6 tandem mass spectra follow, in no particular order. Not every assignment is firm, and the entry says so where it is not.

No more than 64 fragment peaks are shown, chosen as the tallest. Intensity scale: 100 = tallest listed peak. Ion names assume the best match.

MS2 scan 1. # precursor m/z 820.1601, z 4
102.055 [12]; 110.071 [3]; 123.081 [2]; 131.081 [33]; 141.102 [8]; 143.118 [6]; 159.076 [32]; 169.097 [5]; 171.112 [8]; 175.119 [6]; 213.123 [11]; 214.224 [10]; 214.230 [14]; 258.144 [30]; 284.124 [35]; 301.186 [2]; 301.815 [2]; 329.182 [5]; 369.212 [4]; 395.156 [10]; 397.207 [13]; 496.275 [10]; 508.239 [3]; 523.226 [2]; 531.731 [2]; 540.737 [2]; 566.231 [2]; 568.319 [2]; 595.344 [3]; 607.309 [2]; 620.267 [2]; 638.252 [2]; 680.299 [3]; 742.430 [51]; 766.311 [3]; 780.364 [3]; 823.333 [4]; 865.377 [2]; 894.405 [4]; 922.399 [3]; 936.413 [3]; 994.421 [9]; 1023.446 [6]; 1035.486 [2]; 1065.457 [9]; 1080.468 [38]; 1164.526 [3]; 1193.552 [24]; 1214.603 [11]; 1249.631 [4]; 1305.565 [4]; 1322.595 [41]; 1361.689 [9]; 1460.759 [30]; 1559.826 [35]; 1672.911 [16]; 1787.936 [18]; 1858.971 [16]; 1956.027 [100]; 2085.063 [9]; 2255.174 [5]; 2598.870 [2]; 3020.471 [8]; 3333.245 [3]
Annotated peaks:
ion	m/z
y19	1956.027
y7	742.430
b13	1322.595
b11	1080.468
PAD internal	284.124
y15	1559.826
a2	131.081
b2	159.076
b3	258.144
y14	1460.759
b12	1193.552
y17	1787.936
y18	1858.971
y16	1672.911
GLEP internal	397.207
imm(E)	102.055
PADLV internal	496.275
y13	1361.689
y20	2085.063
PA-CO internal	141.102
y29	3020.471
AV internal	171.112
y1	175.119
b10	1023.446
AV-CO internal	143.118
b4	329.182
PA internal	169.097
y22	2255.174
b9	894.405
b13-NH3	1305.565
y24^2+	1249.631
b8	780.364
imm(H)	110.071
PADLVV internal	595.344
a4	301.186
b11^2+	540.737
b11-H2O^2+	531.731
Best hit: SAVANAEHNEGLEPADLVVSQAFADGGPSLRR
Assignment confidence: 0.99
Could also be: none found
Modifications: none; Calculated mass: 3276.6123 Da; Matched intensity: 84%; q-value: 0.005; Source protein: Large ribosomal subunit protein uL22 (rplV, P73315)

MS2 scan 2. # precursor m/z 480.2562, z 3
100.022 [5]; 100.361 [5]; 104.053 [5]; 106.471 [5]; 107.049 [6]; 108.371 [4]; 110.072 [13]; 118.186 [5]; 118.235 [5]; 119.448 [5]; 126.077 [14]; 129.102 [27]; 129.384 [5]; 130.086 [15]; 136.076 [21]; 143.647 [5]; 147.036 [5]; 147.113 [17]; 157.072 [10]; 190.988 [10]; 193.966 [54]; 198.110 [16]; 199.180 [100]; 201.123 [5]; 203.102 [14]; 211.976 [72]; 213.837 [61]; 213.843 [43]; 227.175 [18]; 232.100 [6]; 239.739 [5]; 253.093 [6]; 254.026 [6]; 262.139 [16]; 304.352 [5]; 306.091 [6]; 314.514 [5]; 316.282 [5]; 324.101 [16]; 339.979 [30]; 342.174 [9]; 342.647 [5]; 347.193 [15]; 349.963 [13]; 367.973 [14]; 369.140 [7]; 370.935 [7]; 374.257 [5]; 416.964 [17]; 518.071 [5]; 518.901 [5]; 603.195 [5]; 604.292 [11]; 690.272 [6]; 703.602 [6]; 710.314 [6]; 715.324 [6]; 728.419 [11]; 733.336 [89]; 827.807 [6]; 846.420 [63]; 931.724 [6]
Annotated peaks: none
Best hit: no confident match

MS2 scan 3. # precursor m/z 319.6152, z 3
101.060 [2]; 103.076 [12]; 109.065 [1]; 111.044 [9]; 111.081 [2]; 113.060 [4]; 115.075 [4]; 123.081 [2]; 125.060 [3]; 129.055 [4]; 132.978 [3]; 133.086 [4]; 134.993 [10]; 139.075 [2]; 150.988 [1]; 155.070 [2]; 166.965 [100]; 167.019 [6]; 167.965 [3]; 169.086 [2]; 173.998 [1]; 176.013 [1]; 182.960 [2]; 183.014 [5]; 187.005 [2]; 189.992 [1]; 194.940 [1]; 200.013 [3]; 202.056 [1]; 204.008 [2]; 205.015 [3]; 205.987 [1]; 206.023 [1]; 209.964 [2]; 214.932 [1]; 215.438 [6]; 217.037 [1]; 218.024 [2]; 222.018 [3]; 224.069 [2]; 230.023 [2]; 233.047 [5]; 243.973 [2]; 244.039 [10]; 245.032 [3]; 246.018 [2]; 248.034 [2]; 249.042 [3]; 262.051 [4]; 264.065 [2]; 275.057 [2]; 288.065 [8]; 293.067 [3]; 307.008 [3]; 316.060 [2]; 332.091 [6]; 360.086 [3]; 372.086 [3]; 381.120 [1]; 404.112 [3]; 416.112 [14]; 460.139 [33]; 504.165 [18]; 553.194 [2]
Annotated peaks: none
Best hit: unknown

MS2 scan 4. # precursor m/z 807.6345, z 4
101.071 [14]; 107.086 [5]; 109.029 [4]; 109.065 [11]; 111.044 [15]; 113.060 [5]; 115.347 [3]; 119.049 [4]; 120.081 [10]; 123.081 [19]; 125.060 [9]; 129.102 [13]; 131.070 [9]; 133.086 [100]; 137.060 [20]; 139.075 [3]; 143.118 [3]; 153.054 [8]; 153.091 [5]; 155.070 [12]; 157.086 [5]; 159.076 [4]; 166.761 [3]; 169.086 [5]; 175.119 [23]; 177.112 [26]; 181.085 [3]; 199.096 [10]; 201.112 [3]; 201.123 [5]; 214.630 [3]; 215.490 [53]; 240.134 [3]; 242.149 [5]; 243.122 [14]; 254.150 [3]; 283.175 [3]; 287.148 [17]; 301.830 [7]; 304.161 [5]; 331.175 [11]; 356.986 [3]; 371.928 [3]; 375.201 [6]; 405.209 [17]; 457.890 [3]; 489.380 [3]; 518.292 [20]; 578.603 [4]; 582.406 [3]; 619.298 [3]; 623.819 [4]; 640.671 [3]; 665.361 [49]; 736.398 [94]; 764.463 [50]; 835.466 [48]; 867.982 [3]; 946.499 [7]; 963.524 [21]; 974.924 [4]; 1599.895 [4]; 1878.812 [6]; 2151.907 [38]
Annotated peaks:
ion	m/z
y6	736.398
y5	665.361
y7	835.466
b19	2151.907
y1	175.119
y8	963.524
y4	518.292
y3	405.209
imm(Q)	101.071
b2-H2O^2+	120.081
y8-NH3	946.499
b16	1878.812
y2	304.161
b2-NH3	240.134
Best hit: KQELM[Oxidation]TEYQAHETDTGSADLQVAFLTER
Assignment confidence: 0.90
Could also be: none found
Modifications: oxidation on M5; Calculated mass: 3226.5088 Da; Matched intensity: 40%; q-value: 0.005; Source protein: Small ribosomal subunit protein uS15 (rpsO, P72866)

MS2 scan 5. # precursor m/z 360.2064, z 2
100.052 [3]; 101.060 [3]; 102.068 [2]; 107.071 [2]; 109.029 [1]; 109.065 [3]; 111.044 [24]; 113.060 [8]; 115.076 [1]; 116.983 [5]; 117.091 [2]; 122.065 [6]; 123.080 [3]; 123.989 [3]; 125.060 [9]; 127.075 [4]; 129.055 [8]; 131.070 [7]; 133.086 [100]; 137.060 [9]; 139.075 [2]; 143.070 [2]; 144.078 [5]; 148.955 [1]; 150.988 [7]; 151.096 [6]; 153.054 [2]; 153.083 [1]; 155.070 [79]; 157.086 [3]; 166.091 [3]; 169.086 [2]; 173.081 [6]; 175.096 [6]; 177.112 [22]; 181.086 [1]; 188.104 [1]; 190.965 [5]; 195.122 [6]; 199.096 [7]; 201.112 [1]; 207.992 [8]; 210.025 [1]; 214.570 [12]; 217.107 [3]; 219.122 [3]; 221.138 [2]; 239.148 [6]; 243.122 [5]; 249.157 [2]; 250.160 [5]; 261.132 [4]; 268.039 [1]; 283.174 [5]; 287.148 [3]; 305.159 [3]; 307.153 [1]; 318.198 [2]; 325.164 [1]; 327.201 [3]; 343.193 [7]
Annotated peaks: none
Best hit: no confident match

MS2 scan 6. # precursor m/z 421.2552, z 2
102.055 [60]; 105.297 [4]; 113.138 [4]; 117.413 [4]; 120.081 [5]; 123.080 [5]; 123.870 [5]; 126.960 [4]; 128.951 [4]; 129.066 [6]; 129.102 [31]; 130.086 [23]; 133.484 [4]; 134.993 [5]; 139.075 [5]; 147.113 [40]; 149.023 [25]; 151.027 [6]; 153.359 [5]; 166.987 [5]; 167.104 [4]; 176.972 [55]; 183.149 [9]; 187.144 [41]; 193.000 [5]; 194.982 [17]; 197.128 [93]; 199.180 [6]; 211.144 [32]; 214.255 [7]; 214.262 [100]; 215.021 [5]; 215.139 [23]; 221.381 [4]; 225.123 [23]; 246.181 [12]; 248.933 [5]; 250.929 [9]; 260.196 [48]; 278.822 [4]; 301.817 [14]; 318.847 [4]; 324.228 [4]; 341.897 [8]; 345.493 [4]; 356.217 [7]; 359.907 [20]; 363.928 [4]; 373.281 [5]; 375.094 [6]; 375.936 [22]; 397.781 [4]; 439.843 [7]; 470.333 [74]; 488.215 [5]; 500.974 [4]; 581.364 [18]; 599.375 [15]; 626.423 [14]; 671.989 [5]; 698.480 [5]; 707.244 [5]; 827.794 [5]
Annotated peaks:
ion	m/z
y4	470.333
a1	102.055
y2	260.196
y1	147.113
y1-H2O	129.102
a2	215.139
b2-H2O	225.123
y1-NH3	130.086
y5-H2O	581.364
y5	599.375
y3	373.281
PLL internal	324.228
Best hit: ELEPLLK
Assignment confidence: 0.95
Could also be: none found
Modifications: none; Calculated mass: 840.4957 Da; Matched intensity: 36%; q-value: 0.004; Source protein: Sll1830 protein (sll1830, P73120)

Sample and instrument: The origin of the sample is Synechocystis sp. PCC 6803. The sample was digested using trypsin. MS instrument: Q Exactive HF. Where isotope peaks gave a fragment's charge, it was converted to its singly charged m/z.